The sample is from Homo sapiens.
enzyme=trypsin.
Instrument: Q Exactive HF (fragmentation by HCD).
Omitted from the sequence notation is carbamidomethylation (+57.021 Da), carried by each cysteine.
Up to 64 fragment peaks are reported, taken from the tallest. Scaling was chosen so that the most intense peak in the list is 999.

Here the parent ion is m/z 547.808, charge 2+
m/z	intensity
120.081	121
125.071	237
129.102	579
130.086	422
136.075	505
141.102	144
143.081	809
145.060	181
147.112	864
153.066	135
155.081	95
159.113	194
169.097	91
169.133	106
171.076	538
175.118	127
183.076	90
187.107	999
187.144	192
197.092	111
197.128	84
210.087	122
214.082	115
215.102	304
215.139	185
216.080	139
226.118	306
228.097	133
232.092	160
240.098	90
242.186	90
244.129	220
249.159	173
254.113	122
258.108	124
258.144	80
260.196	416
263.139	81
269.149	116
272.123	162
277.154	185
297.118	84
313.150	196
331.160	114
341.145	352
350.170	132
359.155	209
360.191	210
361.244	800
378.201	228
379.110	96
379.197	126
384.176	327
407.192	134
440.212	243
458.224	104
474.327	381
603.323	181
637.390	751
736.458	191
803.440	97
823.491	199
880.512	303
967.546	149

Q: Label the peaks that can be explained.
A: {"147.112": "y1 +K", "260.196": "y2 +L", "361.244": "y3 +T", "474.327": "y4 +I", "637.390": "y5 +Y", "736.458": "y6 +V", "823.491": "y7 +S", "880.512": "y8 +G", "967.546": "y9 +S", "215.102": "b2 +(+26)-TS", "272.123": "b3 +G", "359.155": "b4 +S", "458.224": "b5 +V", "129.102": "y1-H2O", "130.086": "y1-NH3", "242.186": "y2-H2O", "197.092": "b2-H2O", "254.113": "b3-H2O", "341.145": "b4-H2O", "440.212": "b5-H2O", "187.107": "a2", "244.129": "a3", "331.160": "a4", "145.060": "internal SG", "187.144": "internal IT-CO", "197.128": "internal IT-H2O", "214.082": "internal SGS-H2O", "215.139": "internal IT", "232.092": "internal SGS", "249.159": "internal YI-CO", "263.139": "internal VY", "277.154": "internal YI", "350.170": "internal SVY", "360.191": "internal YIT-H2O", "378.201": "internal YIT", "407.192": "internal GSVY", "136.075": "imm Y"}

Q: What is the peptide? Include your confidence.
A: (+26)-TSGSVYITLK
Estimated confidence: very likely

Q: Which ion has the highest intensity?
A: At m/z 187.107 the ion is a2, which denotes the first 2 residues (TS), charge 1+, minus CO.

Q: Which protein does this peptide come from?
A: Signal recognition particle 14 kDa protein (SRP14, P37108), residues 22 to 31.

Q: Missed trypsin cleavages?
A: Missed cleavages: none.